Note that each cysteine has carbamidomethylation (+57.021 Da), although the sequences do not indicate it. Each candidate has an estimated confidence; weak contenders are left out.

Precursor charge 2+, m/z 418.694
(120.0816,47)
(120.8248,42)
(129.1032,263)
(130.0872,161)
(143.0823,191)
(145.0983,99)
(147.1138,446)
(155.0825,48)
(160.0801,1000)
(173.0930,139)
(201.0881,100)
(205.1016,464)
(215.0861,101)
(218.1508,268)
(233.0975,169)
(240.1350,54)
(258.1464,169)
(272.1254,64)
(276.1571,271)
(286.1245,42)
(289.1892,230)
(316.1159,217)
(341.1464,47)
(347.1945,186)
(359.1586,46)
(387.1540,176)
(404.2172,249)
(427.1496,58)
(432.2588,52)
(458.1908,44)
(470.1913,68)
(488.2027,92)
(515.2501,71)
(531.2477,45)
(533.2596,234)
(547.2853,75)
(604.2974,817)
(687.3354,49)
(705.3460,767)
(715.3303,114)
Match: MTAEDAAK
Reliability: confident, 99%
PTMs: none
Molecular formula: C33H57N9O14S
Calculated mass: 835.3746 Da
Intensity explained: 68%
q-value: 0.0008
Neutral mass: 835.373 Da
Annotation:
(120.0816,47) <?>
(120.8248,42) <?>
(129.1032,263) <y1-H2O>
(130.0872,161) <y1-NH3>
(143.0823,191) <internal AA>
(145.0983,99) <internal TA-CO>
(147.1138,446) <y1>
(155.0825,48) <internal TA-H2O>
(160.0801,1000) <?>
(173.0930,139) <internal TA>
(201.0881,100) <internal AE>
(205.1016,464) <a2>
(215.0861,101) <b2-H2O>
(218.1508,268) <y2>
(233.0975,169) <b2>
(240.1350,54) <?>
(258.1464,169) <?>
(272.1254,64) <?>
(276.1571,271) <?>
(286.1245,42) <b3-H2O>
(289.1892,230) <y3>
(316.1159,217) <internal AED>
(341.1464,47) <?>
(347.1945,186) <?>
(359.1586,46) <?>
(387.1540,176) <internal AEDA>
(404.2172,249) <y4>
(427.1496,58) <?>
(432.2588,52) <?>
(458.1908,44) <?>
(470.1913,68) <?>
(488.2027,92) <?>
(515.2501,71) <y5-H2O>
(531.2477,45) <?>
(533.2596,234) <y5>
(547.2853,75) <?>
(604.2974,817) <y6>
(687.3354,49) <y7-H2O>
(705.3460,767) <y7>
(715.3303,114) <?>

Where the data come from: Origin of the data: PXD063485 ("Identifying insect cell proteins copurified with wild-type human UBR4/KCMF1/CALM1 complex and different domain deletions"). Organism of origin: Trichoplusia ni. Conditions of this sample: strain: High Five cells; material: purified recombinant human UBR4/KCMF1/CALM1 complex with copurified insect proteins; extract: HisTrap affinity and size-exclusion purification. Digest: trypsin. MS/MS on Orbitrap Exploris 480, fragmentation by HCD.